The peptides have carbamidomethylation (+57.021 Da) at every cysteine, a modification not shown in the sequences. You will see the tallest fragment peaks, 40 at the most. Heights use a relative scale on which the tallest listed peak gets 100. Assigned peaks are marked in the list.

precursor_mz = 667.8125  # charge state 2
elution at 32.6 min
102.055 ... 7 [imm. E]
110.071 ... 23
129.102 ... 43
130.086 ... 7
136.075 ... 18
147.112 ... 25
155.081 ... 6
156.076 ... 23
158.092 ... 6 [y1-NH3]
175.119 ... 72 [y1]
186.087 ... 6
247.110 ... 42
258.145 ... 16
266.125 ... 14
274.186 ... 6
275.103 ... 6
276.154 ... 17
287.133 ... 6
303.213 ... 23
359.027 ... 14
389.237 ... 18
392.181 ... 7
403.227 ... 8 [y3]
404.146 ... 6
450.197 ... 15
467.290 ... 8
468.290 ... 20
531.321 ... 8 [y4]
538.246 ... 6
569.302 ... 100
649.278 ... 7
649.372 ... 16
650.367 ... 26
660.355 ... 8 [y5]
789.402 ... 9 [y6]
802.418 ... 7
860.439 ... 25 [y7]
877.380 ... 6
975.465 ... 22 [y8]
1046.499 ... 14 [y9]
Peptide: SSNADAEEKLDR (prob. 0.99)
Mods: none
Calculated mass: 1333.6110 Da
Precursor error: -0.4 ppm
Cleavages seen: 8 of 11
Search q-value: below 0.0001

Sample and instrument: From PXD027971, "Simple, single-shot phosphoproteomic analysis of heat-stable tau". Organisms in this study: Macaca mulatta and Rattus norvegicus. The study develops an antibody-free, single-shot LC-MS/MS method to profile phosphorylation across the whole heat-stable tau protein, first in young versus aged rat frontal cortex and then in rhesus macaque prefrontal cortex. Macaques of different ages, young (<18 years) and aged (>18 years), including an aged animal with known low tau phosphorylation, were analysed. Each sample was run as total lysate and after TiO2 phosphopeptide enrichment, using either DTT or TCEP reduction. Conditions of this sample: material: dorsolateral prefrontal cortex; time: 15.5 years of age; age group: young; extract: heat-stable fraction, total lysate (unenriched). Proteins were cut into peptides with trypsin. Mass spectrometer used: Q Exactive.